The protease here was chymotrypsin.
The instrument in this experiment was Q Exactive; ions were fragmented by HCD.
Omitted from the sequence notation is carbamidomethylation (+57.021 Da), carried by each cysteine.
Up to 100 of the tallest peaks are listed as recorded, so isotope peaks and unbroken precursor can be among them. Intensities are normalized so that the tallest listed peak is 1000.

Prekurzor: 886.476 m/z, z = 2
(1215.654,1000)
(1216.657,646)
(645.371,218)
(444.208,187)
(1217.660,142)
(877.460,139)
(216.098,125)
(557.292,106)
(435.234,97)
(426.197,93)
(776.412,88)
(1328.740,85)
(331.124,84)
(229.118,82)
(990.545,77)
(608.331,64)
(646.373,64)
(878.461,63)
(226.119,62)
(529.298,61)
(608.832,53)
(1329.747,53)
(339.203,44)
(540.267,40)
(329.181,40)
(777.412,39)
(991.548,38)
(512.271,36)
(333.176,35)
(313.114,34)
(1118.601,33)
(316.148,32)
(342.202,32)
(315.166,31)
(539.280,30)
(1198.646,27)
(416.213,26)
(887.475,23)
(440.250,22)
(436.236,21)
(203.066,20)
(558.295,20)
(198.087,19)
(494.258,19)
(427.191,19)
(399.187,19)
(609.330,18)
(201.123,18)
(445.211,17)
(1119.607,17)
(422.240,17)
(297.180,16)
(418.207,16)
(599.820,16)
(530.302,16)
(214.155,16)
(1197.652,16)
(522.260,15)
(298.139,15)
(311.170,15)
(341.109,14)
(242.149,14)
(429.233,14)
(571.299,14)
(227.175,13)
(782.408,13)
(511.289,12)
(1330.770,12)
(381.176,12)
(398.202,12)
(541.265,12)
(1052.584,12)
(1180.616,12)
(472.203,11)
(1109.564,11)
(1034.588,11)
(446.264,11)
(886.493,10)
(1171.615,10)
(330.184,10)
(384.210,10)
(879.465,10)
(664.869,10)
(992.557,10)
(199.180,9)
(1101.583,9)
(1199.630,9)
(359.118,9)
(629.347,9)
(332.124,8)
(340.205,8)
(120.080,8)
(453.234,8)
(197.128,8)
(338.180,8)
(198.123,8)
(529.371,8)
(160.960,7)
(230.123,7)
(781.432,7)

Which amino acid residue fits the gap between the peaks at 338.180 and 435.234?
The gap comes to 97.054. The residue that fits is proline (P), residue mass 97.053.

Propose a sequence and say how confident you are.
LDSQLPQLTMPLPRY, probability 99%

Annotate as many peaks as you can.
internal-SQ-H2O at 198.087 | internal-PQ-CO at 198.123 | a2 at 201.123 | internal-DS at 203.066 | internal-QL-CO at 214.155 | internal-SQ at 216.098 | internal-PQ at 226.119 | b2 at 229.118 | b2 iso1 at 230.123 | internal-QL at 242.149 | b3-H2O at 298.139 | internal-SQL-H2O at 311.170 | internal-DSQ-H2O at 313.114 | b3 at 316.148 | internal-SQL at 329.181 | internal-SQL iso1 at 330.184 | internal-DSQ at 331.124 | internal-DSQ iso1 at 332.124 | y2 at 338.180 | internal-QLP at 339.203 | internal-QLP iso1 at 340.205 | a4 at 416.213 | y3-NH3 at 418.207 | b4-H2O at 426.197 | y3 at 435.234 | y3 iso1 at 436.236 | internal-PQLT at 440.250 | b4 at 444.208 | b4 iso1 at 445.211 | a5 at 529.298 | a5 iso1 at 530.302 | b5-H2O at 539.280 | b5-NH3 at 540.267 | b5 at 557.292 | b5 iso1 at 558.295 | y10-NH3 2+ at 599.820 | y10 2+ at 608.331 | y10 2+ iso1 at 608.832 | y10 2+ iso2 at 609.330 | y5 at 645.371 | y5 iso1 at 646.373 | y11 2+ at 664.869 | y6 at 776.412 | y6 iso1 at 777.412 | b7 at 782.408 | y7 at 877.460 | y7 iso1 at 878.461 | y7 iso2 at 879.465 | y8 at 990.545 | y8 iso1 at 991.548 | y8 iso2 at 992.557 | y9-NH3 at 1101.583 | b10-H2O at 1109.564 | y9 at 1118.601 | y9 iso1 at 1119.607 | y10-H2O at 1197.652 | y10 at 1215.654 | y10 iso1 at 1216.657 | y10 iso2 at 1217.660 | y11 at 1328.740 | y11 iso1 at 1329.747

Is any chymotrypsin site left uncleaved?
2 missed: after L1 and L8.

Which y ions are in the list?
y2, y3, y5, y6, y7, y8, y9, y10 and y11.